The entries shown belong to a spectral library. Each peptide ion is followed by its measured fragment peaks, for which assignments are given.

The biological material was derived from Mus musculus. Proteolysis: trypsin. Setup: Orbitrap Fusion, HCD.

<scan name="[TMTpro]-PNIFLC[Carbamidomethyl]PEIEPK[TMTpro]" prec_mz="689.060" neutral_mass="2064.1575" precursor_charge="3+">
<mzs>120.081 136.076 171.077 171.113 173.497 173.506 181.098 189.088 193.082 199.108 227.103 230.171 233.181 258.109 268.130 274.691 286.140 294.130 305.216 312.192 340.188 355.162 373.173 376.253 381.223 387.135 388.289 391.183 420.243 437.765 451.322 477.279 504.269 508.344 516.313 519.312 521.761 548.375 564.316 601.398 620.361 629.397 648.355 659.407 677.405 679.342 733.443 748.473 760.440 761.439 776.467 790.504 794.371 796.451 846.530 873.521 874.523 889.549 893.442 959.610 987.608 1016.599 1021.587 1049.581</mzs>
<intensities>0.17 0.04 0.03 0.17 0.21 0.03 0.07 0.04 0.05 0.31 0.10 0.05 0.03 0.05 0.10 0.05 0.04 0.05 0.07 0.03 0.03 0.05 0.05 0.03 0.06 0.05 0.03 0.38 0.11 0.03 0.18 0.03 0.03 0.03 0.10 0.09 0.03 0.31 0.08 0.04 0.03 0.18 0.58 0.06 0.11 0.04 0.10 0.03 0.05 0.93 0.17 0.03 0.05 0.03 0.07 0.04 1.00 0.15 0.04 0.03 0.35 0.04 0.03 0.05</intensities>
<ion>"imm(F)" "" "" "" "" "" "" "" "" "" "" "" "" "" "" "y2++" "" "" "whole tag" "" "int(PEI)" "" "" "" "" "int(C[Carbamidomethyl]PE)" "" "" "" "" "y1+" "" "" "" "b2+" "" "" "y2+" "" "a3+" "" "b3+" "" "y3-H2O+" "" "" "" "a4+" "" "" "b4+" "y4+" "" "" "" "" "" "b5+" "" "" "" "y6+" "a6+" "b6+"</ion>
</scan>
Assignment confidence: 0.99